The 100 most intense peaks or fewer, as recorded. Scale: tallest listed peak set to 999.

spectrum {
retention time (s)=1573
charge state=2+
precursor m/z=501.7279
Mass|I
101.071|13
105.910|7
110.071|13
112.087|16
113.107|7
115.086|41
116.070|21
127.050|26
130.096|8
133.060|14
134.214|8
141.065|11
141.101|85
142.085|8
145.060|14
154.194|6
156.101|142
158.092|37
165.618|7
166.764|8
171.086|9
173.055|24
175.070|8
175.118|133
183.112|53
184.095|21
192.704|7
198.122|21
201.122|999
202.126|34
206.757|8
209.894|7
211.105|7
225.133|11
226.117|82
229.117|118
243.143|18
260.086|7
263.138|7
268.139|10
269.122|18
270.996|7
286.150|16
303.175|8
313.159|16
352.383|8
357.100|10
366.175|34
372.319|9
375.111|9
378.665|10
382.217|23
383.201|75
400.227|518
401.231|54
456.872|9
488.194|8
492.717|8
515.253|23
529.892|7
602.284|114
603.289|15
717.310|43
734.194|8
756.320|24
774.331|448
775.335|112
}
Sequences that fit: {"DIGDSDPQR": "99%"}
Mods: none | Calculated monoisotopic mass: 1001.4414 Da | Precursor error: -0.2 ppm | Share of listed intensity explained: 81% | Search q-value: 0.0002 | From protein: Cytosol aminopeptidase domain-containing protein (Bma-lap-2, A0A4E9FSX9) | Taxon: Brugia malayi
Identified fragments: 201.122 (a_2) | 400.227 (y_3) | 774.331 (y_7) | 175.118 (y_1) | 229.117 (b_2) | 602.284 (y_5) | 775.335 (y_7 13C) | 226.117 (int(PQ)) | 383.201 (y_3-NH3) | 401.231 (y_3 13C) | 717.310 (y_6) | 158.092 (y_1-NH3) | 202.126 (a_2 13C) | 756.320 (y_7-H2O) | 173.055 (int(GD)) | 515.253 (y_4) | 382.217 (y_3-H2O) | 198.122 (int(PQ-CO)) | 112.087 (imm. R-NH3) | 286.150 (y_2-NH3) | 603.289 (y_5 13C) | 145.060 (int(GD-CO)) | 101.071 (imm. Q) | 378.665 (y_7-H2O^2+) | 375.111 (int(GDSD)) | 488.194 (b_5) | 303.175 (y_2) | 492.717 (prec-H2O^2+) | 260.086 (int(GDS)) | 211.105 (b_2-H2O)

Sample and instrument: The sample was obtained from Brugia malayi. Protease: trypsin. The data come from Q Exactive.